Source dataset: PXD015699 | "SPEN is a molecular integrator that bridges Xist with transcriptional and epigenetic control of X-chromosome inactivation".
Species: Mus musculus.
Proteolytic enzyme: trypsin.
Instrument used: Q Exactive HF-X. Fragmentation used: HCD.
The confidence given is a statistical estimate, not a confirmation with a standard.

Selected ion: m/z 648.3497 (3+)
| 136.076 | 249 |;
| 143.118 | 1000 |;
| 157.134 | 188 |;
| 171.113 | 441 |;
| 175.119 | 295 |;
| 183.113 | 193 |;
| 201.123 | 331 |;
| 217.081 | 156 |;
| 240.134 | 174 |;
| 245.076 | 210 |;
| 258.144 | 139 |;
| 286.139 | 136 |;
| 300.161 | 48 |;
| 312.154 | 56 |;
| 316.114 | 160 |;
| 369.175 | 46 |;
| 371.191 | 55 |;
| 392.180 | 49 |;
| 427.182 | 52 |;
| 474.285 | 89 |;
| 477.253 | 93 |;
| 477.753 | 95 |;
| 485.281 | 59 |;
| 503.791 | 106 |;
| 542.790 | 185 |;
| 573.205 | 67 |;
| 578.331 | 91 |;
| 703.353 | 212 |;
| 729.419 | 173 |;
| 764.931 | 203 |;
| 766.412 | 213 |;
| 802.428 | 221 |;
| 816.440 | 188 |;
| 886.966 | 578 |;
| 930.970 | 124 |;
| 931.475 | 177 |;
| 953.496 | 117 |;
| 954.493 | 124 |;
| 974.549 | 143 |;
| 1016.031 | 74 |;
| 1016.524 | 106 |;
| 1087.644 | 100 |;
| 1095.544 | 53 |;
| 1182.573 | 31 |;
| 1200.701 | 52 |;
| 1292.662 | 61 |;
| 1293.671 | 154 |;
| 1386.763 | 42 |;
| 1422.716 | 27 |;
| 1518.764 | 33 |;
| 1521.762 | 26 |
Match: AVDEAADALLKAKEELEK 0.90
Elemental formula: C84H143N21O31; Monoisotopic mass: 1942.0259 Da; Explained intensity: 39%; Protein: MICOS complex subunit Mic60 (Immt, Q8CAQ8); Residues: 286-303; Residues whose order the peaks leave open: A1-V2, A6-L9, K11-K18
Peak labels: 974.549 [y8] | 1087.644 [y9] | 729.419 [y13++] | 764.931 [y14++] | 886.966 [y16++] | 171.113 [b2] | 286.139 [b3] | 143.118 [a2] | 258.144 [a3] | 316.114 [int DEA] | 371.191 [int ADAL]
Likely interfering peptide: KEYVEPELHINDLWR (3+, m/z 647.67): 175.119 [y1] | 474.285 [y3] | 703.353 [y5] | 816.440 [y6] | 953.496 [y7]